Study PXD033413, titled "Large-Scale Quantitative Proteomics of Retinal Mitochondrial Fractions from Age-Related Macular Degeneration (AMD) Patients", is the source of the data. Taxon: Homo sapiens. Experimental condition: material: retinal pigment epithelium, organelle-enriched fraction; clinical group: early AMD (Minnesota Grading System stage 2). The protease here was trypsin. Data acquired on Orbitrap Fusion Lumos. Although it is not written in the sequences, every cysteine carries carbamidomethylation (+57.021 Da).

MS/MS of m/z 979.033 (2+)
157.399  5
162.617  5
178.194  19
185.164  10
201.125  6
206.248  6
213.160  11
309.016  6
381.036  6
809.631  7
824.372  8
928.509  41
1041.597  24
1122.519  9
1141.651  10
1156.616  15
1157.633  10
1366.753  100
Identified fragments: 928.51 y8+; 1041.60 y9+; 1156.62 y10+; 1366.75 y12+; 213.16 b2+; 185.16 a2+
ID: LVYSQPLDLPESVEVIR
How sure: high
Other contenders: n/a
Molecular formula: C89H145N21O28
Monoisotopic mass: 1956.0568 Da
Backbone bonds with an ion: 5 of 16
Protein: DmX-like protein 2 (DMXL2, Q8TDJ6)
Location: 976-992
Taxon: Homo sapiens
Order taken from the database: L1-V2, Y3-Q5, P6-L7, P10-R17